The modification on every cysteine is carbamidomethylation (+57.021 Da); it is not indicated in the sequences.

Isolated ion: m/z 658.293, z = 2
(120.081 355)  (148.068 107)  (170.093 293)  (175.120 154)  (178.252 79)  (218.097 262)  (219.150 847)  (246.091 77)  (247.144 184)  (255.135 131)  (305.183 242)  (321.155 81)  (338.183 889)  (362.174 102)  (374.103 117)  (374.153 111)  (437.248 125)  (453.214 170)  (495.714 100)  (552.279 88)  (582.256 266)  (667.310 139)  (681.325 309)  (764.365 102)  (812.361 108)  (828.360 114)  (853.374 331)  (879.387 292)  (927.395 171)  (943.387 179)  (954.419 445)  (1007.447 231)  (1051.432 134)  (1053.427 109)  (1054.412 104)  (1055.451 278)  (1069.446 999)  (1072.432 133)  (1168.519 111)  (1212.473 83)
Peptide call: FVDTGEDDVYR (almost certain)
Intensity explained: 54%
Backbone bonds with an ion: 9 of 10
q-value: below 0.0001
Measured neutral mass: 1314.571 Da
Stretches of unproven order: G5-E6
Ions assigned:
- 120.08: F immonium
- 175.12: y1
- 219.15: a2
- 247.14: b2
- 321.16: y2-NH3
- 338.18: y2
- 362.17: b3
- 437.25: y3
- 552.28: y4
- 667.31: y5
- 853.37: y7
- 954.42: y8
- 1051.43: y9-H2O
- 1069.45: y9
- 1168.52: y10
Probable second peptide in the scan: NM(ox)QDMVEDYR/2 at m/z 658.77, with y3 453.21, y4 582.26, y5 681.33, y6 812.36, y7 927.40, y8 1055.45

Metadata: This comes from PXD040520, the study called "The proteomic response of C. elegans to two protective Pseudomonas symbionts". The sample material stems from Caenorhabditis elegans. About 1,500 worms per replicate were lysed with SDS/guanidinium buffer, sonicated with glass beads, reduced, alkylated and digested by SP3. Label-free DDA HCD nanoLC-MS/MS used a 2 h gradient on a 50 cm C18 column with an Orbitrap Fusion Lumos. The peptides result from digestion with trypsin. Instrument: Orbitrap Fusion Lumos, HCD.